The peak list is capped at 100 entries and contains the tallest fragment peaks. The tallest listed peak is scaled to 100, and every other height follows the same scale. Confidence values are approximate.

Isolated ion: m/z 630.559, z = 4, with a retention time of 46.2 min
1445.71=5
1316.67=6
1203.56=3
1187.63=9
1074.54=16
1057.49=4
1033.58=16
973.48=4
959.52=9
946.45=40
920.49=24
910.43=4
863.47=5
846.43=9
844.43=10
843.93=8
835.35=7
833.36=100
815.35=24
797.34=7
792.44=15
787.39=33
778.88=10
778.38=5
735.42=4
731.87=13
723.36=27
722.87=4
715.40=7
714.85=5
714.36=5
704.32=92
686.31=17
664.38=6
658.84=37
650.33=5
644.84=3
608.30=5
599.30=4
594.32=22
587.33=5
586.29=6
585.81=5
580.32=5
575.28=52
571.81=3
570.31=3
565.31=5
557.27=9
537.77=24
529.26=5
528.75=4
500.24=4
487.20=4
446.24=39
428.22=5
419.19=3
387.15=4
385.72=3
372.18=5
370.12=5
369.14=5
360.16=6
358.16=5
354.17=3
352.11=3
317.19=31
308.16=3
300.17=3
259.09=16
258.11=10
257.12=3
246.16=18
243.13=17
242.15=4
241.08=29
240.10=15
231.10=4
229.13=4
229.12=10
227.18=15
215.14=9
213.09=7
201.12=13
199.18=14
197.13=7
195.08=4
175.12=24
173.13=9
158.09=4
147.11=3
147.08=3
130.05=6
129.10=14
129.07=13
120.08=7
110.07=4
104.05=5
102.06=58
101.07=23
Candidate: KKMAQQMLDLEEQLEEEEAAR
Confidence in the match: near certain, 99%
Alternatives: nothing close
PTMs: none
Molecular formula: C104H175N29O39S2
Calculated monoisotopic mass: 2518.2043 Da
Explained intensity: 80%
Bonds covered: 17 of 20
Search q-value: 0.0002
Organism: Homo sapiens
Matched peaks: {"101.07": "imm. Q", "102.06": "imm. E", "104.05": "imm. M", "129.10": "b2(2+)", "158.09": "y1-17", "175.12": "y1", "201.12": "internal LD-28", "215.14": "internal LE-28", "229.12": "internal LD", "229.13": "y2-17", "231.10": "internal EE-28", "240.10": "internal EQ-18", "241.08": "internal EE-18", "242.15": "internal QL", "243.13": "internal LE", "246.16": "y2", "257.12": "internal QQ", "258.11": "internal EQ", "259.09": "internal EE", "300.17": "y3-17", "317.19": "y3", "354.17": "internal LEE-18", "358.16": "internal DLE", "360.16": "internal MLD", "369.14": "internal EEQ-18", "372.18": "internal LEE", "387.15": "internal EEQ", "428.22": "y4-18", "446.24": "y4", "487.20": "internal DLEE", "500.24": "internal LEEQ", "528.75": "y9-18(2+)", "529.26": "b9-17(2+)", "537.77": "b9(2+)", "557.27": "y5-18", "570.31": "b5-17", "575.28": "y5", "585.81": "b10-17(2+)", "587.33": "b5", "594.32": "b10(2+)", "650.33": "b11-17(2+)", "658.84": "b11(2+)", "686.31": "y6-18", "704.32": "y6", "714.36": "b12-18(2+)", "714.85": "b12-17(2+)", "715.40": "b6", "723.36": "b12(2+)", "778.38": "b13-18(2+)", "778.88": "b13-17(2+)", "787.39": "b13(2+)", "815.35": "y7-18", "833.36": "y7", "843.93": "b14(2+)", "844.43": "b14(2+) isotope", "846.43": "b7", "946.45": "y8", "959.52": "b8", "1057.49": "y9-17", "1074.54": "b9", "1187.63": "b10", "1316.67": "b11", "1445.71": "b12"}

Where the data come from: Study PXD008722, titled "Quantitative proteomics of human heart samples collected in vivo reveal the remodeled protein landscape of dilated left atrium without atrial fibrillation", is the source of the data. Source organism: Homo sapiens. Sample details: material: right atrium biopsy; clinical group: mitral valve regurgitation; fraction: 6. The enzyme used for digestion was trypsin. Acquisition details: instrument Q Exactive, fragmentation HCD.